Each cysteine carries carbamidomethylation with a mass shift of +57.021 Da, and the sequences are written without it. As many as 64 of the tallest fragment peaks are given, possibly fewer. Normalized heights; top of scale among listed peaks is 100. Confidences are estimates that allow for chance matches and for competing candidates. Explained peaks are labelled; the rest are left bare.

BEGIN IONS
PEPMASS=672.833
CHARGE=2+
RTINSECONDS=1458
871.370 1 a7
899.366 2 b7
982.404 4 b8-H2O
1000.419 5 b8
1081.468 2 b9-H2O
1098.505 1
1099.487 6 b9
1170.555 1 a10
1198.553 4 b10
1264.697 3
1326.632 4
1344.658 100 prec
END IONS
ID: AALRDY(+79.97)ETVVK
P(correct): 90%
Alternative assignments: none
PTMs: phosphorylation on Y6 | Molecular formula: C56H94N15O21P | Calculated monoisotopic mass: 1343.6486 Da | Explained intensity: 94% | Backbone bonds with an ion: 4 of 10 | Taxon: Homo sapiens | Order taken from the database: A1-E7

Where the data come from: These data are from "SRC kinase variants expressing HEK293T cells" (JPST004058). Source species: Homo sapiens. Sample conditions: strain: HEK293T; material: cell lysate; extract: TiO2 phosphopeptide enrichment. enzyme=trypsin.